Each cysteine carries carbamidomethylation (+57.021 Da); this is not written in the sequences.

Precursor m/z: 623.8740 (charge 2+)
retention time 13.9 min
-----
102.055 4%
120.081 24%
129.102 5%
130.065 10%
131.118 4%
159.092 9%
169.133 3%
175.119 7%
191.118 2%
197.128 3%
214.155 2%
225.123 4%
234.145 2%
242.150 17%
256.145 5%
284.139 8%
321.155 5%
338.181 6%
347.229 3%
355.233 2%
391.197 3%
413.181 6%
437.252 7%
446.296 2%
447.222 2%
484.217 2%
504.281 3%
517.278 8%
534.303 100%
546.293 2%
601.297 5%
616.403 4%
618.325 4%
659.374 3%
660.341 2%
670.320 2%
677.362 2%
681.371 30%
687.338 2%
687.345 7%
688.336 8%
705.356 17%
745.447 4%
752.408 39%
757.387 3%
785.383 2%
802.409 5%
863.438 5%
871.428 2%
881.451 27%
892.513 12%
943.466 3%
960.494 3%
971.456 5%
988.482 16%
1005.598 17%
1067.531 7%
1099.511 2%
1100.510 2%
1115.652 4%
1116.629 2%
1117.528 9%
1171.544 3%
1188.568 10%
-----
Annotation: y3 +TVK (347.229) | y4 +V (446.296) | y7 +LEG (745.447) | y8 +F (892.513) | y9 +I (1005.598) | b3 +LGA (242.150) | b4 +I (355.233) | y1-H2O (129.102) | y11-H2O (1115.652) | y11-NH3 (1116.629) | a3 (214.155) | imm(E) (102.055) | imm(F) (120.081)
Match: LGAIFLEGVTVK (prob. 90%)
PTMs: none | Calculated monoisotopic mass: 1245.7333 Da | Share of listed intensity explained: 19% | Cleavages seen: 5 of 11 | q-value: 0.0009 | Precursor neutral mass: 1245.733 Da

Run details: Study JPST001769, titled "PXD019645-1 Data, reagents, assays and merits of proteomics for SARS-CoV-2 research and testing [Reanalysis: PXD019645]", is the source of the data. Enzymatic digestion was performed using trypsin. Acquired on Orbitrap Fusion Lumos.